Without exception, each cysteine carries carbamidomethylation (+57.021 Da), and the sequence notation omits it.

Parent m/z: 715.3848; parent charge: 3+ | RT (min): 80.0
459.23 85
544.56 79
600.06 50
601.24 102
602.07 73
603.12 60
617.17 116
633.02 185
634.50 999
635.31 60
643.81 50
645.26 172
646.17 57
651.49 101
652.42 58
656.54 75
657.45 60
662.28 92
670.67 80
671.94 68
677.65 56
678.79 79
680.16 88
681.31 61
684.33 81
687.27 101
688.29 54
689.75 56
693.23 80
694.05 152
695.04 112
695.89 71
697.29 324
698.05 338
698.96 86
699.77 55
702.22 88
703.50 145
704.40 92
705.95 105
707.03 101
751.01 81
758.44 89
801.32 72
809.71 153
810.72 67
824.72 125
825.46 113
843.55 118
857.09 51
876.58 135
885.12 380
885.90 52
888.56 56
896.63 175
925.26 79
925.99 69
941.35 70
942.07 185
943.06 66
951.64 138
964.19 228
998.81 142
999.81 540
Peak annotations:
m/z 999.81: b19++
m/z 885.12: y17++
m/z 964.19: b18++
m/z 645.26: y5
m/z 694.05: b14++
m/z 843.55: b16++ or b8
m/z 825.46: b8-H2O
m/z 601.24: b6 or b12++
m/z 651.49: y12++
m/z 758.44: y6
m/z 459.23: y4
m/z 646.17: y5 iso1
Proposed sequence: VYLPAGIESGVDGQIWQLAK
How sure: 90%
Not ruled out: none
Chemical formula: C99H154N24O29; Monoisotopic mass: 2143.1314 Da; Neutral mass: 2143.133 Da; Residues the ladder does not order: V1-L3, P4-E8, S9-Q14, Q17-L18

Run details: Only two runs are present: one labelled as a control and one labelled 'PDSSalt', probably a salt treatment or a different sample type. Protein cleavage by trypsin. The method of fragmentation was CID. Low-resolution MS/MS; allow 0.5 m/z on fragment masses.